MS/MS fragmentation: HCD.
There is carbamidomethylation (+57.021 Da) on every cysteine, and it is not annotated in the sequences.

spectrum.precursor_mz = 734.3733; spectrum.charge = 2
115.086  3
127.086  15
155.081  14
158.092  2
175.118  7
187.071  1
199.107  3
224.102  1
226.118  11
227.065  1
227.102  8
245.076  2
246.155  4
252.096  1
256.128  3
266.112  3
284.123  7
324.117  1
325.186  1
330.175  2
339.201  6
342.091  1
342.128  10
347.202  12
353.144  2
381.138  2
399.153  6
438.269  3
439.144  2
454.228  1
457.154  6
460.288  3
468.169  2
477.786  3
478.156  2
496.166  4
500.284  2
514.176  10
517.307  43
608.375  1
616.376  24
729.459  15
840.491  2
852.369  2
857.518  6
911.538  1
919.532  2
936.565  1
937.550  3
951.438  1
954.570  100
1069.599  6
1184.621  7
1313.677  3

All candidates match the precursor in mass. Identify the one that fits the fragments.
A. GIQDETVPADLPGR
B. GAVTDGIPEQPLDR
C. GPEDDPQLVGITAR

C
b and y ions matched to peaks: 1 for A, 2 for B and 18 for C.

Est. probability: 99%
Peak labels:
127.09  a2
155.08  b2
158.09  y1-NH3
175.12  y1
199.11  int PE-CO
226.12  int PQ
227.07  int ED-H2O
227.10  int PE
245.08  int ED
246.16  y2
256.13  a3
266.11  b3-H2O
284.12  b3
324.12  int PED-H2O
330.18  y3-NH3
339.20  int PQL
342.13  int PED
347.20  y3
381.14  b4-H2O
399.15  b4
438.27  int PQLV
454.23  int DPQL
457.15  int PEDD
460.29  y4
477.79  y9²⁺
496.17  b5-H2O
500.28  y5-NH3
514.18  b5
517.31  y5
608.38  int PQLVGI
616.38  y6
729.46  y7
840.49  y8-NH3
852.37  b8
857.52  y8
936.57  y9-H2O
937.55  y9-NH3
951.44  b9
954.57  y9
1069.60  y10
1184.62  y11